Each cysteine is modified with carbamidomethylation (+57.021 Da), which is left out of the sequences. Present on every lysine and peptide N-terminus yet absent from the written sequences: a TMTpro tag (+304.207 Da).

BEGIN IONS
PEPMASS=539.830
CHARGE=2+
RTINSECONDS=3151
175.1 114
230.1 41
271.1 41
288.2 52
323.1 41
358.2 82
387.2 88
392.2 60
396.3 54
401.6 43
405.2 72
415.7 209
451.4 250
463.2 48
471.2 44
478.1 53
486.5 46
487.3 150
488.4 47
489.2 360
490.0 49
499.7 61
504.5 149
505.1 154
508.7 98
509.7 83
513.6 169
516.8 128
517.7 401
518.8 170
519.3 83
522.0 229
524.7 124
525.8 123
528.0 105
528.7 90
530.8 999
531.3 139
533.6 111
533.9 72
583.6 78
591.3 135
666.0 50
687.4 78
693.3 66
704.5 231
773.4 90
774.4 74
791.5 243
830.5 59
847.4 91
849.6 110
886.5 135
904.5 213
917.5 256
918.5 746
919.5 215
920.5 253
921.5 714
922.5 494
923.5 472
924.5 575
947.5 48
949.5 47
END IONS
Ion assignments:
y1: 175.1
y2: 288.2
b1: 392.2
b2: 463.2
b3: 591.3
b4: 704.5
b5: 791.5
b6: 904.5
y2-NH3: 271.1
y3-NH3: 358.2
y4-NH3: 471.2
b5-H2O: 773.4
b6-H2O: 886.5
p-H2O++: 530.8
Proposed sequence: SAQLSLR (confidence 0.98)
Chemical formula: C40[13C]7H84N12[15N]2O14
Share of listed intensity explained: 23%
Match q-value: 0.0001
Protein's organism: Streptomyces formicae
Observed mass: 1077.645 Da

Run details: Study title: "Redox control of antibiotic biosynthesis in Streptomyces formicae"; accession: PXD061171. The sample was taken from Streptomyces formicae. The digestion used trypsin. How were the spectra acquired? On Orbitrap Eclipse, using CID. Fragment m/z values are accurate only to about 0.5.